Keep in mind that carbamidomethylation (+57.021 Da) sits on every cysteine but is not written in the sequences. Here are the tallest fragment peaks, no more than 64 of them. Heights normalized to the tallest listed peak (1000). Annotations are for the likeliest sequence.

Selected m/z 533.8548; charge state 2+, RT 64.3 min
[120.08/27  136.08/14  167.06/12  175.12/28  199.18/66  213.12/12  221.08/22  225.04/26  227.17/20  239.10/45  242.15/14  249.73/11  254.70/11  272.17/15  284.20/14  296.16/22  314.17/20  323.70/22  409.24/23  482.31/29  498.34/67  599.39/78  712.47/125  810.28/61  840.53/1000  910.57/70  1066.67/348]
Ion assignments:
175.12  y1
498.34  y4
599.39  y5
712.47  y6
840.53  y8
227.17  b2
284.20  b3
199.18  a2
242.15  LGA internal
Best candidate: LLGALTPLIR
Reliability: 0.99
PTMs: none; Elemental formula: C50H91N13O12; Calculated mass: 1065.6910 Da; Mass error: +3.8 ppm; Explained intensity: 64%; Species: Chlamydomonas reinhardtii; Residues whose order the peaks leave open: P7-I9

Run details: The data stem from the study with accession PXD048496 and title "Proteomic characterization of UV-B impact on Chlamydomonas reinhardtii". Sample species: Chlamydomonas reinhardtii. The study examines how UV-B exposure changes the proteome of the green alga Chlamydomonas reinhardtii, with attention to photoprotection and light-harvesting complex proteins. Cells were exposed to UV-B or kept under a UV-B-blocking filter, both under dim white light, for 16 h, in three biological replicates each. Recorded for this sample: material: cells, membrane-enriched pellet; treatment: UV-B; time: 16 h; medium: High Salt Medium. The digesting enzyme was trypsin. The mass spectrometer was Q Exactive HF.